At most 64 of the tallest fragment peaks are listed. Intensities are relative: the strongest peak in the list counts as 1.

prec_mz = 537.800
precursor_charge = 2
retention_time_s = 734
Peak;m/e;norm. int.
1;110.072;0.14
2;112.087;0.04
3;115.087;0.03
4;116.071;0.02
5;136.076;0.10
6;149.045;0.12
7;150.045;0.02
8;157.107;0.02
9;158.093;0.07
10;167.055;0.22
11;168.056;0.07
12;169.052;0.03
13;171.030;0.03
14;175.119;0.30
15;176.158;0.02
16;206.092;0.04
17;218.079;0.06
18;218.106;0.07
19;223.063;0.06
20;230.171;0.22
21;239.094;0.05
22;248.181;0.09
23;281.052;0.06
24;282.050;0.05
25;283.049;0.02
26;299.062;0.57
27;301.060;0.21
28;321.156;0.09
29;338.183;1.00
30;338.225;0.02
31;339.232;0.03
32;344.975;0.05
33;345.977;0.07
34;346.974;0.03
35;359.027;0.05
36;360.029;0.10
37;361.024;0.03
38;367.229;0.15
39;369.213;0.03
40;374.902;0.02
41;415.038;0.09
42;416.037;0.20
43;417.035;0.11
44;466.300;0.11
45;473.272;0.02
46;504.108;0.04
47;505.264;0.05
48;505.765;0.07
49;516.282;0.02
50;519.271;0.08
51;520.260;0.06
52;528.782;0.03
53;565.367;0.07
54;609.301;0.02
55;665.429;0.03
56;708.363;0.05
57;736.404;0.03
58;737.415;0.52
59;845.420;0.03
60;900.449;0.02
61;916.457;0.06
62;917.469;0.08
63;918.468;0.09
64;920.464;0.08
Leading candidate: (+229.16)-HVVGDYR (95%)
Formula: C45[13C]4H76N13[15N]O13
Calculated monoisotopic mass: 1073.5821 Da
Residues the ladder does not order: G4-D5
What each peak is:
imm(H)	110.072
imm(R-NH3)	112.087
imm(Y)	136.076
y1-H2O	157.107
y1-NH3	158.093
y1	175.119
tag ion	230.171
y2-NH3	321.156
y2	338.183
a1	339.232
b1	367.229
b5^2+	369.213
b2	466.300
b3	565.367
y5	609.301
y6	708.363
b5	737.415

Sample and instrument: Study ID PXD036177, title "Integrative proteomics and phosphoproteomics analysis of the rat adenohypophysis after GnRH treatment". Species sampled: Rattus norvegicus. Recorded for this sample: material: adenohypophysis; multiplexed conditions: negative control and GnRH (gonadorelin) treated. Cleavage enzyme: trypsin. Acquisition: HCD on Q Exactive HF.